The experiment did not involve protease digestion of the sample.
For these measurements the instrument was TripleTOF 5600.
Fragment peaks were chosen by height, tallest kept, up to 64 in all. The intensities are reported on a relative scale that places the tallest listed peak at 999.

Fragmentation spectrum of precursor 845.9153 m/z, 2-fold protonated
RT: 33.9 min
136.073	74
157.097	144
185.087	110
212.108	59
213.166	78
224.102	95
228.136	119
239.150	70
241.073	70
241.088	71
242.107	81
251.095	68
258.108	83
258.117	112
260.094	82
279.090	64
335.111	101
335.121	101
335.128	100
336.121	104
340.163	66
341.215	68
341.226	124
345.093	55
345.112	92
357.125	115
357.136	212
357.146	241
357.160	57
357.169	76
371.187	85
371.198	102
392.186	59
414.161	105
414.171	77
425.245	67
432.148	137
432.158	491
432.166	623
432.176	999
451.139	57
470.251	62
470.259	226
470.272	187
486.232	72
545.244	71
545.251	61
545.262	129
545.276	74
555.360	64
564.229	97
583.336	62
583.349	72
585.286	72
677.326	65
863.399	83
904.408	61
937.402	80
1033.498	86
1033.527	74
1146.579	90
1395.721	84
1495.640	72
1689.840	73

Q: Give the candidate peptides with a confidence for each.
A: IVQEIDYGDILPSGDG (confidence 99%)

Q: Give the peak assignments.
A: {"432.176": "y5", "357.146": "int(PSGD)", "470.259": "b4", "545.262": "y6", "414.161": "y5-H2O", "336.121": "int(DYG)", "371.198": "int(QEI)", "335.121": "y4", "1146.579": "b10", "1033.498": "b9", "260.094": "int(SGD)", "213.166": "b2", "136.073": "Imm-Y", "583.349": "b5", "341.215": "b3", "555.360": "a5", "392.186": "int(IDY)"}

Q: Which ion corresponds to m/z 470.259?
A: The peak at m/z 470.259 is assigned to b4, which represents the first 4 residues (IVQE), charge 1+.